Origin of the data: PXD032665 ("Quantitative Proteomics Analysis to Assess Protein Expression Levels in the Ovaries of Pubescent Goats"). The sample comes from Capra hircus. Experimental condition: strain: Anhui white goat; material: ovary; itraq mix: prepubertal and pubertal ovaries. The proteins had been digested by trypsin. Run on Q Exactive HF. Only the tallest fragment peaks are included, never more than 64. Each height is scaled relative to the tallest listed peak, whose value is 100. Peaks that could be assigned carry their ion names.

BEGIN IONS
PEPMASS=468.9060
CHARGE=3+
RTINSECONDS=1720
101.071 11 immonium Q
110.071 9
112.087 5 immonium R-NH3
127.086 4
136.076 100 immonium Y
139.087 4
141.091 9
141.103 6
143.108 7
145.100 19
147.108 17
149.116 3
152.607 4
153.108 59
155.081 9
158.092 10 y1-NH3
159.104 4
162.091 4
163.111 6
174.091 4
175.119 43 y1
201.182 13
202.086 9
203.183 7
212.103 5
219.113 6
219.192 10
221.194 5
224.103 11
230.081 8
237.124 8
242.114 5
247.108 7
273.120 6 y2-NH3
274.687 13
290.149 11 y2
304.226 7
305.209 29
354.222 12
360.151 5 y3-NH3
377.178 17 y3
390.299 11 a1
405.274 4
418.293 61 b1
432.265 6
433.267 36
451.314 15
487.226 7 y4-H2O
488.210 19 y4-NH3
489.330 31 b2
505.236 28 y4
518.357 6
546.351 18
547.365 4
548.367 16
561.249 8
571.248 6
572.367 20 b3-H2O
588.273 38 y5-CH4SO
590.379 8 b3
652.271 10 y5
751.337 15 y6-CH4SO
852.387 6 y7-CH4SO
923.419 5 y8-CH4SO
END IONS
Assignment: (+304.21)-IATYM(+15.99)QSDR (confident)
Modified residues: an iTRAQ 8-plex tag on the N-terminus and oxidation on M5
Elemental formula: C52[13C]7H97N16[15N]O20S
Monoisotopic mass: 1403.7022 Da
Backbone bonds with an ion: 8 of 8